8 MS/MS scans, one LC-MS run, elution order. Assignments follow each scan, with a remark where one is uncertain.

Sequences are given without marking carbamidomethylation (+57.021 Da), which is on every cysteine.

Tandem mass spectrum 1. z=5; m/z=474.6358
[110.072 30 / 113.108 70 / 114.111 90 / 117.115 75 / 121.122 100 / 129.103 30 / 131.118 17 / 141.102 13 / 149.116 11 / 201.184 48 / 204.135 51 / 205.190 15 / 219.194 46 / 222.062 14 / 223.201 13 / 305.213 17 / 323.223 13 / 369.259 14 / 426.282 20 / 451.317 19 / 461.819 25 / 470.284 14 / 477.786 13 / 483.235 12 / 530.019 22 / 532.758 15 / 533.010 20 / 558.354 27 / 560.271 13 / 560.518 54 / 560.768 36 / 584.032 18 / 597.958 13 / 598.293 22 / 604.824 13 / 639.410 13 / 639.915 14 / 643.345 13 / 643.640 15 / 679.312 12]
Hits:
1. LQGAAHGASCAHSRPPQPNIDGK (60%)
Fragment ions: {"204.135": "y2", "643.345": "y6", "604.824": "y11++", "597.958": "y17+++", "643.640": "y18+++", "129.103": "y1-H2O", "110.072": "imm(H)", "598.293": "y17+++ M+1"}

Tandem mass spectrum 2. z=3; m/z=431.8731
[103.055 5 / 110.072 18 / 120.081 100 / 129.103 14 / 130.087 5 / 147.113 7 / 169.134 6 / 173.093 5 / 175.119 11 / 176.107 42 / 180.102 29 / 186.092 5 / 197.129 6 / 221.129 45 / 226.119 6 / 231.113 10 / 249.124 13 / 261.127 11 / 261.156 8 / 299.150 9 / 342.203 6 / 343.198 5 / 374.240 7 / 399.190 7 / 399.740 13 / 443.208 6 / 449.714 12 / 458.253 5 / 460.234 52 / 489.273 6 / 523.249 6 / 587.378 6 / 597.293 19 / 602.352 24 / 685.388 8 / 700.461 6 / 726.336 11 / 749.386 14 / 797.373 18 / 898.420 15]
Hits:
1. FTFTAEHPGMR (99%)
Fragment ions: {"175.119": "y1", "460.234": "y4", "597.293": "y5", "299.150": "y5++", "726.336": "y6", "797.373": "y7", "399.190": "y7++", "898.420": "y8", "449.714": "y8++", "523.249": "y9++", "249.124": "b2", "443.208": "y4-NH3", "231.113": "b2-H2O", "221.129": "a2", "173.093": "internal-TA", "110.072": "imm(H)", "120.081": "imm(F)"}

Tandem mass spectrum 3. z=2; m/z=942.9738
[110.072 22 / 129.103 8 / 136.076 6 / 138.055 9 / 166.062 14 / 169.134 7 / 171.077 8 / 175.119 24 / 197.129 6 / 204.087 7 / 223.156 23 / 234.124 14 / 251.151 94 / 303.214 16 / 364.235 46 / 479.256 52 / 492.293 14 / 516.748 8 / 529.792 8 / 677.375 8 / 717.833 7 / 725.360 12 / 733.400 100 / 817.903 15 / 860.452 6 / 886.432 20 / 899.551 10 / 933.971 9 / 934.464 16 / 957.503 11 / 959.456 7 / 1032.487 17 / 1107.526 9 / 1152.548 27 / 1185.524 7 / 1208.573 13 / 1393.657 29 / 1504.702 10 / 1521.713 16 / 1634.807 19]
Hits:
1. LHLQGQTMQDPFGEKR (99%)
Fragment ions: {"175.119": "y1", "303.214": "y2", "733.400": "y6", "1107.526": "y9", "1208.573": "y10", "1393.657": "y12", "1521.713": "y13", "1634.807": "y14", "817.903": "y14++", "886.432": "y15++", "251.151": "b2", "364.235": "b3", "492.293": "b4", "677.375": "b6", "1152.548": "b10", "959.456": "y8-NH3", "223.156": "a2", "933.971": "precursor-H2O++", "934.464": "precursor-NH3++", "110.072": "imm(H)"}

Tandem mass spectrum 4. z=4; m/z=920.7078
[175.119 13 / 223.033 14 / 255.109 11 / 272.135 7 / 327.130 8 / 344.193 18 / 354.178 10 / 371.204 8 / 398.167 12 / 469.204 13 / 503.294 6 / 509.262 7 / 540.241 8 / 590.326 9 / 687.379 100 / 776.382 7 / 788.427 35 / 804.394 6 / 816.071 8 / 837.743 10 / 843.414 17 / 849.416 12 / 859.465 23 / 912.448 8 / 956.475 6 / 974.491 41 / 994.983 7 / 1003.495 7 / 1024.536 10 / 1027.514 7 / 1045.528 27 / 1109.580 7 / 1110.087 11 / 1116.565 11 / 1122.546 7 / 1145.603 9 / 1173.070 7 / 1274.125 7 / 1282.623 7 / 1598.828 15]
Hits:
1. RN[Deamidated]VLSDSRPAMAPGSSHLGAPASTTTAADATPSGSLAR (90%)
Fragment ions: {"175.119": "y1", "503.294": "y5", "590.326": "y6", "687.379": "y7", "344.193": "y7++", "788.427": "y8", "859.465": "y9", "974.491": "y10", "1045.528": "y11", "1116.565": "y12", "272.135": "b2", "371.204": "b3", "1003.495": "b20++", "1282.623": "b26++", "956.475": "y10-H2O", "1027.514": "y11-H2O", "255.109": "b2-NH3", "354.178": "b3-NH3", "912.448": "b8-NH3", "994.983": "b20-NH3++", "1122.546": "b23-NH3++", "1173.070": "b24-NH3++", "1274.125": "b26-NH3++"}

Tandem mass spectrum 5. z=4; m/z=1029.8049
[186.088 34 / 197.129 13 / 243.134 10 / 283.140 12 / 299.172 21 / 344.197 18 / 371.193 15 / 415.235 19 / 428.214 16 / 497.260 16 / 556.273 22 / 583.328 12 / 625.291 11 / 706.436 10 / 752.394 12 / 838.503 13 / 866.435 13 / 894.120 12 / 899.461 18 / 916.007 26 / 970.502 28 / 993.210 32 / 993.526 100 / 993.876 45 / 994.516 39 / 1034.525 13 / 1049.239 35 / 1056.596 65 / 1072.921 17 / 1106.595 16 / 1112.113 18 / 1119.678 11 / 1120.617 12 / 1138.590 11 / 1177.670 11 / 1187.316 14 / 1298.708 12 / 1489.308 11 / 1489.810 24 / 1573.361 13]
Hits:
1. GQLEQPVFAPAPGQVQDIQPALPTKGEVLLPVEHQQQK with an M+1 precursor (90%)
Fragment ions: {"497.260": "y8++", "1106.595": "y9", "916.007": "y16++", "1056.596": "y19++", "1120.617": "y20++", "1298.708": "y23++", "1489.308": "y27++", "993.210": "y27+++", "1573.361": "y29++", "1049.239": "y29+++", "1072.921": "y30+++", "1187.316": "y33+++", "186.088": "b2", "299.172": "b3", "428.214": "b4", "556.273": "b5", "752.394": "b7", "899.461": "b8", "970.502": "b9", "1138.590": "b11", "1112.113": "y20-NH3++", "197.129": "internal-PV", "243.134": "internal-LE", "283.140": "internal-PGQ", "344.197": "internal-PVF", "371.193": "internal-QLE", "415.235": "internal-PVFA", "583.328": "internal-PVFAPA", "625.291": "internal-PGQVQD", "1489.810": "y27++ M+1"}

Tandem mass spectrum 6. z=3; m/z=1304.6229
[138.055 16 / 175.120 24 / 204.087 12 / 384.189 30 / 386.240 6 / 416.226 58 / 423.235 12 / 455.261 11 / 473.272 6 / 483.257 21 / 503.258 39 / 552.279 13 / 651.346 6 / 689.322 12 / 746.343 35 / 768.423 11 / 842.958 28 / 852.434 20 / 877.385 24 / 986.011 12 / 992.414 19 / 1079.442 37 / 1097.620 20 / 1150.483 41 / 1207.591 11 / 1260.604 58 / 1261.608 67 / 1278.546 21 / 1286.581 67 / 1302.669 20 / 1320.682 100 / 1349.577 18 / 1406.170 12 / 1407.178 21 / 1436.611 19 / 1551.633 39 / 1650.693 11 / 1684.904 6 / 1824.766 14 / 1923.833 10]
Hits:
1. KSAVSPSTFNTSIPTNAVSVVSSVDSAQASDMGGESPGSR (99%)
Fragment ions: {"175.120": "y1", "416.226": "y4", "503.258": "y5", "689.322": "y7", "746.343": "y8", "877.385": "y9", "992.414": "y10", "1079.442": "y11", "1150.483": "y12", "1278.546": "y13", "1349.577": "y14", "1436.611": "y15", "1551.633": "y16", "1650.693": "y17", "1824.766": "y19", "1923.833": "y20", "386.240": "b4", "473.272": "b5", "1207.591": "b12", "1320.682": "b13", "852.434": "b17++", "455.261": "b5-H2O", "1302.669": "b13-H2O", "986.011": "b20-H2O++", "384.189": "internal-PTNA", "483.257": "internal-PTNAV"}

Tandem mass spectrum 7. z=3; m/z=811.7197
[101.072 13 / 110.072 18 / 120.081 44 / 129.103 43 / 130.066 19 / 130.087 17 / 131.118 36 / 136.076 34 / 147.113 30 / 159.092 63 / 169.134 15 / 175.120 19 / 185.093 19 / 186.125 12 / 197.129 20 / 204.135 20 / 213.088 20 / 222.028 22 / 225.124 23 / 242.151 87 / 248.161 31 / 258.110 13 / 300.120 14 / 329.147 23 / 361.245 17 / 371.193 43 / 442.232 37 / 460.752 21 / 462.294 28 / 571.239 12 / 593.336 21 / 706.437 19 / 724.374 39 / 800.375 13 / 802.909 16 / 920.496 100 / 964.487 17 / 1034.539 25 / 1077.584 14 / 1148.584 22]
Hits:
1. LQEAPSSSPDSWNNPVMMTLTK (99%)
Fragment ions: {"147.113": "y1", "248.161": "y2", "361.245": "y3", "462.294": "y4", "593.336": "y5", "724.374": "y6", "920.496": "y8", "460.752": "y8++", "1034.539": "y9", "1148.584": "y10", "242.151": "b2", "371.193": "b3", "442.232": "b4", "800.375": "b8", "129.103": "y1-H2O", "130.087": "y1-NH3", "225.124": "b2-NH3", "169.134": "internal-PV-CO", "185.093": "internal-PS", "197.129": "internal-PV", "213.088": "internal-PD", "258.110": "internal-QE", "300.120": "internal-SPD", "329.147": "internal-QEA", "571.239": "internal-PSSSPD", "101.072": "imm(Q)", "159.092": "imm(W)"}

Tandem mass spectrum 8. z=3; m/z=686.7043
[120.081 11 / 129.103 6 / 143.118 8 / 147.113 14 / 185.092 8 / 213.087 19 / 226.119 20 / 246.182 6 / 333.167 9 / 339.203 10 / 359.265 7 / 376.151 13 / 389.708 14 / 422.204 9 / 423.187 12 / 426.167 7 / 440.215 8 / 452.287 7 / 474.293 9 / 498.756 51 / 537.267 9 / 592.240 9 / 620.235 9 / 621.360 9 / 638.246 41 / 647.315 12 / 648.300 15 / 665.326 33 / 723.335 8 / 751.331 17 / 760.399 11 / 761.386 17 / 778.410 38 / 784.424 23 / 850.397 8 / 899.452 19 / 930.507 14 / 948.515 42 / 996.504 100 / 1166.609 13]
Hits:
1. QPVDPQLLGIPDYFDIVK with an M+1 precursor (90%)
Fragment ions: {"147.113": "y1", "246.182": "y2", "359.265": "y3", "474.293": "y4", "621.360": "y5", "784.424": "y6", "899.452": "y7", "996.504": "y8", "498.756": "y8++", "1166.609": "y10", "226.119": "b2", "440.215": "b4", "537.267": "b5", "665.326": "b6", "778.410": "b7", "948.515": "b9", "129.103": "y1-H2O", "422.204": "b4-H2O", "423.187": "b4-NH3", "647.315": "b6-H2O", "648.300": "b6-NH3", "760.399": "b7-H2O", "761.386": "b7-NH3", "930.507": "b9-H2O", "185.092": "internal-DP-CO", "213.087": "internal-DP", "339.203": "internal-PQL", "376.151": "internal-PDY", "426.167": "internal-DYF", "452.287": "internal-PQLL", "638.246": "internal-PDYFD", "751.331": "internal-PDYFDI", "120.081": "imm(F)"}

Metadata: Organism of origin: Homo sapiens. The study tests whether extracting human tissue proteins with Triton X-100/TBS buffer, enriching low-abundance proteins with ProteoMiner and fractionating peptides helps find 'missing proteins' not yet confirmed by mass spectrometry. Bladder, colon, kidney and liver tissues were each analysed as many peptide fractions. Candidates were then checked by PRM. Experimental condition: material: kidney tissue; method: LC-MS/MS, Q Exactive HF. Digestion enzyme: trypsin. Spectra were acquired by HCD fragmentation.